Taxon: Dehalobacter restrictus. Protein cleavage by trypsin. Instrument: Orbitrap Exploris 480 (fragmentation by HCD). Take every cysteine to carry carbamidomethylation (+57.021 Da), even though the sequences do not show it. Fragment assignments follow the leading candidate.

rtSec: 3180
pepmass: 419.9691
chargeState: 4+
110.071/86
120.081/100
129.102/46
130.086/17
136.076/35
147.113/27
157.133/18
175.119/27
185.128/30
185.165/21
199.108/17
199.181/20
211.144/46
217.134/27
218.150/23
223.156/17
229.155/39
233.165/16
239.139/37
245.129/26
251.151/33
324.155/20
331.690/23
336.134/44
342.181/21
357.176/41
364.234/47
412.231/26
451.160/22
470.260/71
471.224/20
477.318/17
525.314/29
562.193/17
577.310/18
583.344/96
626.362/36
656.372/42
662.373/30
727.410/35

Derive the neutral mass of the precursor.
Result 1675.847 Da; calc: (m/z − 1.00728) × 4.

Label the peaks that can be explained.
mz,ion
147.113,y1
218.150,y2
412.231,y4
525.314,y5
662.373,y6
331.690,y6++
245.129,b2
342.181,b3
471.224,b4
129.102,y1-H2O
130.086,y1-NH3
217.134,a2
324.155,int PPE
364.234,int LHI
110.071,imm. H
120.081,imm. F
136.076,imm. Y

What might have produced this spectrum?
{"FPPEPNGYLHIGHAK": "99%"}

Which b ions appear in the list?
b2, b3 and b4.

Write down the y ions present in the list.
y1, y2, y4, y5 and y6.